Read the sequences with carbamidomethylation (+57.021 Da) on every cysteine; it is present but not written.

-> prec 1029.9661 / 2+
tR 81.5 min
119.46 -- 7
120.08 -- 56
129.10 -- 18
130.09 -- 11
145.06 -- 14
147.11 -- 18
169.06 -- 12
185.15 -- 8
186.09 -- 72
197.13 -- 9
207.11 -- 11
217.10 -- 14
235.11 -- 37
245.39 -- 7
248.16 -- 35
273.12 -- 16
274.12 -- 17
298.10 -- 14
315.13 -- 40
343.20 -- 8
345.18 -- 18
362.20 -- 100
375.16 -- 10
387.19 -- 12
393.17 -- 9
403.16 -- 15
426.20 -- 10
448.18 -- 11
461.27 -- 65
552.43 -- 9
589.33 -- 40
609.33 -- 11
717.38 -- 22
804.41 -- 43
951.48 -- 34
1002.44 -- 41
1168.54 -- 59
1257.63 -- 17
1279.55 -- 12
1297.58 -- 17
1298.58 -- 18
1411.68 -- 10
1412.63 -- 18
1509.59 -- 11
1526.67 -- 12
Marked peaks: 147.11 is y1, 248.16 is y2, 362.20 is y3, 461.27 is y4, 589.33 is y5, 804.41 is y7, 951.48 is y8, 1168.54 is y10, 1297.58 is y11, 235.11 is b2, 129.10 is y1-18, 130.09 is y1-17, 345.18 is y3-17, 217.10 is b2-18, 274.12 is b3-18, 403.16 is b4-18, 207.11 is a2, 145.06 is internal SG, 120.08 is F immonium, 1298.58 is y11 iso1
Possible identities:
#1 FSGELNNEGCFSQQVNTK, 0.99
Calculated mass: 2057.9113 Da | Explained intensity: 61% | Bonds covered: 10 of 17 | From protein: Alpha-2-macroglobulin (A2M, Q7SIH1) | Neutral mass: 2057.918 Da | Stretches of unproven order: F1-S2, G3-N7, G9-C10, S12-Q13

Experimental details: The study covers Homo sapiens and Mus musculus. The study profiles the proteome of exosomes and exomeres from cancer cell lines, tissue explants, plasma and other bodily fluids to find pan-exosome markers and cancer-specific exosomal protein biomarkers. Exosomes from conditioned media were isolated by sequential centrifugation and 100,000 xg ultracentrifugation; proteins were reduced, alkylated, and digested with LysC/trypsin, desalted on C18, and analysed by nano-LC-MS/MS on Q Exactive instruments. Sample conditions: material: exosomes from cell culture supernatant; extract: sequential ultracentrifugation, tryptic digest. The sample was digested using trypsin. The method of fragmentation was HCD.